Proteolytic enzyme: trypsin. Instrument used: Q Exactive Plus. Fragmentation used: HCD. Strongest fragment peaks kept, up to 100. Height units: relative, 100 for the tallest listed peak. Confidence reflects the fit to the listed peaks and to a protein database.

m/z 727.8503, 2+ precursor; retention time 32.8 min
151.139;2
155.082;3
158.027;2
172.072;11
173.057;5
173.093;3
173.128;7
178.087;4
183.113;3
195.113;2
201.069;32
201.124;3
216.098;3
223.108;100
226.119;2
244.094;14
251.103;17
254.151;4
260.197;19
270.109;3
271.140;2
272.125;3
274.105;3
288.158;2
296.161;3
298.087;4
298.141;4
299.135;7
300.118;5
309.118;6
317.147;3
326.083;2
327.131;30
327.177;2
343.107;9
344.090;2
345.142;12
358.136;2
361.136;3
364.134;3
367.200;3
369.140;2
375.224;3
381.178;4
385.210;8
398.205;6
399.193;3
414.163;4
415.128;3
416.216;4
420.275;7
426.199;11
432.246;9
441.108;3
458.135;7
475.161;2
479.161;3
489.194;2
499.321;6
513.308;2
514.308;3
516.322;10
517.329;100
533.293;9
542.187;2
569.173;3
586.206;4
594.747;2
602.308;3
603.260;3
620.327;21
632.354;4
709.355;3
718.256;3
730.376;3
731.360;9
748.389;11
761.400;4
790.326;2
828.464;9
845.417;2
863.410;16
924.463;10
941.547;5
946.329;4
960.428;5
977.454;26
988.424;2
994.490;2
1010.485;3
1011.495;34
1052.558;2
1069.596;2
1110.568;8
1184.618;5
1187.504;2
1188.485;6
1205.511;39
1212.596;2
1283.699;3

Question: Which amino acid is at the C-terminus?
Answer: Lysine (K)

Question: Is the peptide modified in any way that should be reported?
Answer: Yes, the peptide has a SILAC label on K14.

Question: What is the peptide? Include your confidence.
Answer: GDATVSYEDPPTAK(+4.03) - 99%

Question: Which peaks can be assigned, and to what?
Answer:
* 517.329 = y5
* 1011.495 = y9
* 327.131 = b4-H2O
* 244.094 = b3
* 345.142 = b4
* 426.199 = b5-H2O
* 924.463 = y8
* 1110.568 = y10
* 420.275 = y4
* 499.321 = y5-H2O
* 173.057 = b2
* 761.400 = y7
* 632.354 = y6
* 216.098 = a3
* 317.147 = a4
* 296.161 = int. PPT
* 367.200 = int. PPTA
* 151.139 = y1
* 288.158 = int. TVS